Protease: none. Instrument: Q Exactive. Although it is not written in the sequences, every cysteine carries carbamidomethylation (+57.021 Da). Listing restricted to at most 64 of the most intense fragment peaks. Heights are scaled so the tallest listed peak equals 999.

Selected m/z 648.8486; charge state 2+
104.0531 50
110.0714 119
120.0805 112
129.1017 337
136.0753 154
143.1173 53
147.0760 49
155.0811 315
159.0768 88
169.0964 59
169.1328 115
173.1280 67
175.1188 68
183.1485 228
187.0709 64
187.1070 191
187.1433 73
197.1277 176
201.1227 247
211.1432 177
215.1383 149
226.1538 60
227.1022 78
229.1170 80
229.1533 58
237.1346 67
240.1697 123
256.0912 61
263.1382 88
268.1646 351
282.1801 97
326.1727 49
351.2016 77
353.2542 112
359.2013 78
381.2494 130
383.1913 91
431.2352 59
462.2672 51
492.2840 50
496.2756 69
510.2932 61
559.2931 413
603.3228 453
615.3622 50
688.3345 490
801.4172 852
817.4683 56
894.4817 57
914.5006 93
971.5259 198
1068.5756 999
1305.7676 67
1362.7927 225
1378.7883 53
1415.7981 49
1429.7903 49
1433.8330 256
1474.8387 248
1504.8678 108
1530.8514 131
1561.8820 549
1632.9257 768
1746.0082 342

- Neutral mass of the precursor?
  The neutral mass is 1295.683 Da, from (m/z − 1.00728) × 2.

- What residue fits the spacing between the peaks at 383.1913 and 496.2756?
  The step is 113.0843; leucine or isoleucine (L/I) has residue mass 113.0841 and matches it.

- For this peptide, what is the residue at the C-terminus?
  Arginine (R).

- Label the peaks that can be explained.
  175.1188: y1 +R, 431.2352: y4 +AQG, 559.2931: y6 +GA, 688.3345: y7 +E, 801.4172: y8 +I, 914.5006: y9 +I, 971.5259: y10 +G, 1068.5756: y11 +P, 229.1170: b2 +DL, 326.1727: b3 +P, 383.1913: b4 +G, 496.2756: b5 +I, 201.1227: a2, 268.1646: int LPG, 381.2494: int LPGI, 510.2932: int PGIIE

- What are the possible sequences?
  DLPGIIEGAAQGR (0.99)

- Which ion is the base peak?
  The peak at m/z 1068.5756 belongs to y11, i.e. the last 11 residues (PGIIEGAAQGR), charge 1+.

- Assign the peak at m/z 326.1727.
  m/z 326.1727, ion b3, the first 3 residues (DLP), charge 1+.